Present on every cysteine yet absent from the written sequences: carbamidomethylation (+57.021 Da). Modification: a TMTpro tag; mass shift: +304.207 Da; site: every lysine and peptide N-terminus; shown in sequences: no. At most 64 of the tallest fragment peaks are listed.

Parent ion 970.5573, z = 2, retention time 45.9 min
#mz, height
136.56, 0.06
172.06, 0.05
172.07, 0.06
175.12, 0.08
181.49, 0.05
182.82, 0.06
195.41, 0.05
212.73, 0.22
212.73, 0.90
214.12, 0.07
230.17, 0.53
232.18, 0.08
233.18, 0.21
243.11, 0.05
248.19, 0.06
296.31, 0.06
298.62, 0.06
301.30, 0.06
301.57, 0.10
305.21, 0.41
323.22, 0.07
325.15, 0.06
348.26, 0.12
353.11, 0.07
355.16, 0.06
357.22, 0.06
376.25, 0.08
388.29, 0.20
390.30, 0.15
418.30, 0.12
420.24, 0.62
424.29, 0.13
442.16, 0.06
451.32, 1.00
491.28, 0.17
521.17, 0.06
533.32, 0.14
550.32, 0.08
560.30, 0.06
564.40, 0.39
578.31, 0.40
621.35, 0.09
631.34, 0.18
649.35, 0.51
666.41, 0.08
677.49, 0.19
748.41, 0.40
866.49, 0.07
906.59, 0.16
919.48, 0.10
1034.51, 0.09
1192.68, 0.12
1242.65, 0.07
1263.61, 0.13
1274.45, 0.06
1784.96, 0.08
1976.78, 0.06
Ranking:
- DASAVGNDTQLIK - fairly confident, 90%
Modified residues: only the fixed ones
Molecular formula: C71[13C]14H144N18[15N]4O28
Calculated mass: 1939.0872 Da
Error: +6.6 ppm
Share of listed intensity explained: 53%
Cleavages seen: 10 of 12
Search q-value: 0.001
Species: Rattus norvegicus
Precursor neutral mass: 1939.100 Da
Residues whose order the peaks leave open: G6-N7, T9-Q10
Ions assigned: y1 = 451.32; y2 = 564.40; y3 = 677.49; y5 = 906.59; y8 = 1192.68; b1 = 420.24; b2 = 491.28; b3 = 578.31; b4 = 649.35; b5 = 748.41; b7 = 919.48; b8 = 1034.51; b10 = 1263.61; b3-H2O = 560.30; b4-H2O = 631.34; a3 = 550.32; a4 = 621.35; int GN = 172.07; tag ion = 305.21

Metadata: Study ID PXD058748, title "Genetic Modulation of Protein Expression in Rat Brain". Taxon: Rattus norvegicus. Conditions of this sample: material: whole brain. Cleavage enzyme: trypsin. Instrument: Orbitrap Fusion; fragmentation: HCD.